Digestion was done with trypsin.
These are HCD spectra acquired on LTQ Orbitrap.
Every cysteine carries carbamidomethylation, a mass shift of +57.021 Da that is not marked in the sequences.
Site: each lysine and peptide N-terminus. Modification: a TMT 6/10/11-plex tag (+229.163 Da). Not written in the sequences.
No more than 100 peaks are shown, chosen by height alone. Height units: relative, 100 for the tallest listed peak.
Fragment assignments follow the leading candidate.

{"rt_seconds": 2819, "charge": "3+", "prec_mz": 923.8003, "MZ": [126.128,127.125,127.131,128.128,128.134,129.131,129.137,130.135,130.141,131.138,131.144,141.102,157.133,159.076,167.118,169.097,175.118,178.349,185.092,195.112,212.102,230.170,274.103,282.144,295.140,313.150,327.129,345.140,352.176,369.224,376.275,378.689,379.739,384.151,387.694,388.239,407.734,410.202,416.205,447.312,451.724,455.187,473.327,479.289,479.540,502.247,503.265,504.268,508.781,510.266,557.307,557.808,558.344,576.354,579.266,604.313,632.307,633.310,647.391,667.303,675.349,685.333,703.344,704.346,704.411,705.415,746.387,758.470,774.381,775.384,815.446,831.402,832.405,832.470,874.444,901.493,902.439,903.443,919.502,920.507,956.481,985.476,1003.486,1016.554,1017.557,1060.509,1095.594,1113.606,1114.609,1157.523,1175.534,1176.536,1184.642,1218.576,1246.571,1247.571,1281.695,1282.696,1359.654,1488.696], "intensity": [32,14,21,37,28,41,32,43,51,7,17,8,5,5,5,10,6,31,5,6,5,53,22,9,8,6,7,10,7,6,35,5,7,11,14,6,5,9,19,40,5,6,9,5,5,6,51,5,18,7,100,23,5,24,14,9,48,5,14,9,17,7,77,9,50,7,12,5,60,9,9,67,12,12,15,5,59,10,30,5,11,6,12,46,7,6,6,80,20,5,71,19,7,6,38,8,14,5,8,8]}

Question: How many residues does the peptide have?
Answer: Its length is 25 residues.

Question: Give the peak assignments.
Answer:
376.275	y1
447.312	y2
576.354	y3
647.391	y4
704.411	y5
832.470	y6
919.502	y7
1016.554	y8
508.781	y8(2+)
1113.606	y9
557.307	y9(2+)
1184.642	y10
1281.695	y11
388.239	b2
503.265	b3
632.307	b4
703.344	b5
774.381	b6
831.402	b7
902.439	b8
1003.486	b9
1060.509	b10
1175.534	b11
1246.571	b12
1359.654	b13
1488.696	b14
558.344	y3-H2O
815.446	y6-NH3
407.734	y6-H2O(2+)
901.493	y7-H2O
1095.594	y9-H2O
685.333	b5-H2O
985.476	b9-H2O
1157.523	b11-H2O
604.313	a4
675.349	a5
746.387	a6
874.444	a8
1218.576	a12
141.102	internal PA-CO
159.076	internal TG
167.118	internal PP-CO
169.097	internal PA
185.092	internal PS
195.112	internal PP
274.103	internal TGD
282.144	internal PPS
295.140	internal PSQ-H2O
313.150	internal PSQ
345.140	internal ATGD
410.202	internal PPSQ
230.170	tag ion
126.128	reporter
127.125	reporter
127.131	reporter
128.128	reporter
128.134	reporter
129.131	reporter
129.137	reporter
130.135	reporter
130.141	reporter
131.138	reporter
131.144	reporter
504.268	b3 iso1
557.808	y9(2+) iso1
633.310	b4 iso1
704.346	b5 iso1
705.415	y5 iso1
775.384	b6 iso1
832.405	b7 iso1
903.443	b8 iso1
920.507	y7 iso1
1017.557	y8 iso1
1114.609	y9 iso1
1176.536	b11 iso1
1247.571	b12 iso1
1282.696	y11 iso1

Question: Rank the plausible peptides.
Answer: GTDEAAGATGDAIEPAPPSQGAEAK
Reliability: 0.99
Competing matches: none in contention

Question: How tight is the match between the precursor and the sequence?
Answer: m/z (calc) = 923.8030; error = -2.9 ppm.